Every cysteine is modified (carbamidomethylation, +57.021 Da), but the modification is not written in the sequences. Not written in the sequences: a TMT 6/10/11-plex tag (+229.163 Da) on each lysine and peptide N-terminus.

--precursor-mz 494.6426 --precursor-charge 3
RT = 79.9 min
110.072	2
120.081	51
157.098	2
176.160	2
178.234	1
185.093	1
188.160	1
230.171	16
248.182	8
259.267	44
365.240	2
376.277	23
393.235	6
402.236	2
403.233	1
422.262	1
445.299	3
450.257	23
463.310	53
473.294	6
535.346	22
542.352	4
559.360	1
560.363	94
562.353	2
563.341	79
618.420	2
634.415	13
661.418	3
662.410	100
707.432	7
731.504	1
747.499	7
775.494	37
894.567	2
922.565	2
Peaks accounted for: Imm-F at 120.081 | int. PS-CO at 157.098 | int. PS at 185.093 | whole tag at 230.171 | a1 at 365.240 | y1 at 376.277 | b1 at 393.235 | a2 at 422.262 | y2-H2O at 445.299 | b2 at 450.257 | y2 at 463.310 | a3 at 535.346 | y3-H2O at 542.352 | y3 at 560.363 | b3 at 563.341 | a4 at 634.415 | b4 at 662.410 | y4 at 707.432 | a5 at 747.499 | b5 at 775.494 | a6 at 894.567 | b6 at 922.565
Top candidate: YGIVLFPSK
Match probability: 99%
Chemical formula: C67[13C]8H118N12[15N]2O16
Monoisotopic mass: 1480.9059 Da
Explained intensity: 88%
Bonds covered: 8 of 8
Species: Bacillus subtilis
Measured neutral mass: 1480.906 Da

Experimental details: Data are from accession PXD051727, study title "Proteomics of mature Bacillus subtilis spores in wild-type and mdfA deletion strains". The sample under study is from Bacillus subtilis PY79. The sample: strain: PY79; material: mature spores; extract: high pH reversed-phase peptide fraction; fraction: 8. The digesting enzyme was trypsin. The mass spectrometer was Orbitrap Fusion.